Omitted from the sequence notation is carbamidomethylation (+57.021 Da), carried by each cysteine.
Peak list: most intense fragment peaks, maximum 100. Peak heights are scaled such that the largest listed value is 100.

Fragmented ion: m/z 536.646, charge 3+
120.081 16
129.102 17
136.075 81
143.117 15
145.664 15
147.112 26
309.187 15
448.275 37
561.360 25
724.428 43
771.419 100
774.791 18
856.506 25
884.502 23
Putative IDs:
1. LLREAMGIYISTLK (fairly high)
Elemental formula: C73H126N18O20S; Calculated mass: 1606.9116 Da; Protein's organism: Homo sapiens; Stretches of unproven order: L1-G7, S11-L13
Peaks accounted for:
y1-H2O+ 129.102
immonium Y 136.075
y1+ 147.112
y4+ 448.275
y5+ 561.360
y6+ 724.428
b7+ 771.419
a8+ 856.506
b8+ 884.502

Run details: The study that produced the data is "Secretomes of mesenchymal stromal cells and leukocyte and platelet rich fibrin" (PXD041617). The sample was prepared from Homo sapiens. The study compares the secreted proteome of human bone marrow mesenchymal stromal cells with that of leukocyte- and platelet-rich fibrin, an established growth-factor therapy, in the context of wound healing and regeneration. Conditioned media from three donors per group were analysed by label-free quantitative proteomics, with an additional pooled sample per group. Sample conditions: material: L-PRF conditioned medium; extract: conditioned medium, 3 kDa ultrafiltration. Proteins were proteolysed with trypsin. Tandem mass spectra were obtained on LTQ Orbitrap Elite by means of HCD fragmentation.